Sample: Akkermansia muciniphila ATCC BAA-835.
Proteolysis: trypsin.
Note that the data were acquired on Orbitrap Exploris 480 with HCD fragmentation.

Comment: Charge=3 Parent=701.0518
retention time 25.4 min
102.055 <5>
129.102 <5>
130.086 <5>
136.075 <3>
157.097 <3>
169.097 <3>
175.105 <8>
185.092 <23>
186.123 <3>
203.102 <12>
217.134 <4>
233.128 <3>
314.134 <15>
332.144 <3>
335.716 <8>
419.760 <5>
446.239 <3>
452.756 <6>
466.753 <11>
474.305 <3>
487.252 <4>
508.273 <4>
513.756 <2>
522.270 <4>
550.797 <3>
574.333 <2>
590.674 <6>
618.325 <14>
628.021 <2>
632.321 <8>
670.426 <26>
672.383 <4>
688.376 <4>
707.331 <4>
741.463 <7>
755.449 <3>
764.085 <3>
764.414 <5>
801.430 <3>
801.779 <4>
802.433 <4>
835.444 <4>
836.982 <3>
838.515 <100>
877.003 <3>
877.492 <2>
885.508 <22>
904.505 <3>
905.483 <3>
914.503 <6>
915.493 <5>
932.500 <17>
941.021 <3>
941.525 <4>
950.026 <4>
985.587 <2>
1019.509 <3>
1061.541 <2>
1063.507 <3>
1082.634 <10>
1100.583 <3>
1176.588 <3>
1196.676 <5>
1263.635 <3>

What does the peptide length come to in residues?
It contains 19 residues.

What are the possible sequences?
TTEPYGKKNPFPAPVLSVR
Estimated confidence: high, 99%

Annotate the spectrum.
y4 = 474.31; y6 = 670.43; y6^2 = 335.72; y7 = 741.46; y8 = 838.52; y8^2 = 419.76; y9 = 985.59; y10 = 1082.63; y11 = 1196.68; y14^2 = 755.45; y15^2 = 836.98; y16^2 = 885.51; y16^3 = 590.67; y17^2 = 950.03; b2 = 203.10; b3 = 332.14; b8 = 905.48; b9 = 1019.51; b11 = 1263.64; b11^2 = 632.32; y16-NH3^2 = 877.00; y17-H2O^2 = 941.02; y17-NH3^2 = 941.53; b2-H2O = 185.09; b3-H2O = 314.13; a2 = 175.11; PA internal = 169.10; GK internal = 186.12; PYGK internal = 446.24; PYGKK internal = 574.33; PYGKKN internal = 688.38; imm(E) = 102.06; imm(Y) = 136.08